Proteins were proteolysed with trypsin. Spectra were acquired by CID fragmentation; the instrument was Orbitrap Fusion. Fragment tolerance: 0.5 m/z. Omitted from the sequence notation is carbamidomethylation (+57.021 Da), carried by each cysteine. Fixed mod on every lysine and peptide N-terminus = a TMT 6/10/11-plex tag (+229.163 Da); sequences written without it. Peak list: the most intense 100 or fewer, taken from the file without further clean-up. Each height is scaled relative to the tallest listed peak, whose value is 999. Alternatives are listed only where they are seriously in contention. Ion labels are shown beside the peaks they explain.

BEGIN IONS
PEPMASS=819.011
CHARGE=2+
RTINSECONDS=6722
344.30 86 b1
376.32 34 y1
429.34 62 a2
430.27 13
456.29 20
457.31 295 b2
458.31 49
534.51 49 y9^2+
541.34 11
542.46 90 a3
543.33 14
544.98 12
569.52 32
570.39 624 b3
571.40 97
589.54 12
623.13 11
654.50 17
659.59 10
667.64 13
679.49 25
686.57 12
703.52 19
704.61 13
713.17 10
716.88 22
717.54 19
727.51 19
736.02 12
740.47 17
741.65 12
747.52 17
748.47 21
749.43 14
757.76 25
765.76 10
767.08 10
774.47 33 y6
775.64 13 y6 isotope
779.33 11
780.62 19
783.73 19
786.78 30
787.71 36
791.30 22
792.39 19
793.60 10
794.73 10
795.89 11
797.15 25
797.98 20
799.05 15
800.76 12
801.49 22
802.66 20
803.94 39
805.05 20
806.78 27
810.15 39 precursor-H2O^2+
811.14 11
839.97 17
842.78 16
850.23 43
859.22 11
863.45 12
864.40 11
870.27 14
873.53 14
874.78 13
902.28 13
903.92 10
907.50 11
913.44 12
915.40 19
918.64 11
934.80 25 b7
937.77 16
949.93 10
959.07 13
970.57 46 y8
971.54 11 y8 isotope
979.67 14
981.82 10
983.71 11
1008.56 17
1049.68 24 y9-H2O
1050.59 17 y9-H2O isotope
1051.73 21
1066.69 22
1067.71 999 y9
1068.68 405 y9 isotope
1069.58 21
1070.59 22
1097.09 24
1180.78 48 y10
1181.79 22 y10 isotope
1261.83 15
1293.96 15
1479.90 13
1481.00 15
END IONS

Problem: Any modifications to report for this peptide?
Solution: No, nothing to report.

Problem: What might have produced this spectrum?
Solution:
#1 NLIPPVAGGNVK, secure

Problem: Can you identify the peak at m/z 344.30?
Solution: Peak at m/z 344.30, assigned b1: the first residue (N), charge 1+.